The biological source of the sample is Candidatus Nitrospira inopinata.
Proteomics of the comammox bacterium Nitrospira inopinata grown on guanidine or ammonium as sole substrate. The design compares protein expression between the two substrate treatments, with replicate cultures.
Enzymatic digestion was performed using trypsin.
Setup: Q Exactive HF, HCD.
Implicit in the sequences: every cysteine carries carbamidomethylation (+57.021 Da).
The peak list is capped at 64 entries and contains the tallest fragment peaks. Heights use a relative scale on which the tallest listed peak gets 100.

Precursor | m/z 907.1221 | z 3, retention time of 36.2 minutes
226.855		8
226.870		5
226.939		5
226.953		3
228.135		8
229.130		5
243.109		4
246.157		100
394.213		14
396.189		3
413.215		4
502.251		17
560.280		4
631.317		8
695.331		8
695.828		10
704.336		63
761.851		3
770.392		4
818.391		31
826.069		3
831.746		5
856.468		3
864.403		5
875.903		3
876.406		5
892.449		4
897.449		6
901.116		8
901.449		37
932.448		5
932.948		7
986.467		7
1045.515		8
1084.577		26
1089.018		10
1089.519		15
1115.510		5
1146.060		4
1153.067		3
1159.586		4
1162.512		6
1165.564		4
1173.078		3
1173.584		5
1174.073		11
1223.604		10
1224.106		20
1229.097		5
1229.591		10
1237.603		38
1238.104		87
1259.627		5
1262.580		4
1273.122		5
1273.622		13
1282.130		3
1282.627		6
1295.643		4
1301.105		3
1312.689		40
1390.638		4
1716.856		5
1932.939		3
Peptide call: LNQGLSSRLDLDQFESERANAEAR
Probability correct: 0.99
Close rivals: -
Formula: C112H183N37O42 | Calculated monoisotopic mass: 2718.3321 Da | Intensity explained: 84% | Bond coverage: 14 of 23 | Organism: Candidatus Nitrospira | Neutral mass: 2718.344 Da
Marked peaks: 246.157 [y2], 560.280 [y5], 631.317 [y6], 394.213 [y7(2+)], 502.251 [y9(2+)], 704.336 [y12(2+)], 761.851 [y13(2+)], 818.391 [y14(2+)], 875.903 [y15(2+)], 932.448 [y16(2+)], 228.135 [b2], 413.215 [b4], 856.468 [b8], 1084.577 [b10], 1312.689 [b12], 1716.856 [b15], 1932.939 [b17], 1173.078 [b21(2+)], 1237.603 [b22(2+)], 1273.122 [b23(2+)], 229.130 [y2-NH3], 770.392 [y7-NH3], 986.467 [y9-NH3], 1115.510 [y10-NH3], 1262.580 [y11-NH3], 1390.638 [y12-NH3], 695.331 [y12-H2O(2+)], 695.828 [y12-NH3(2+)], 1089.018 [y19-NH3(2+)], 1173.584 [y21-H2O(2+)], 1174.073 [y21-NH3(2+)], 1238.104 [y22-NH3(2+)], 396.189 [b4-NH3], 1229.097 [b22-NH3(2+)], 901.116 [parent-H2O(3+)], 901.449 [parent-NH3(3+)], 243.109 [int(NQ)], 876.406 [y15(2+) iso1], 932.948 [y16(2+) iso1], 1089.519 [y19-NH3(2+) iso1], 1229.591 [b22-NH3(2+) iso1], 1273.622 [b23(2+) iso1]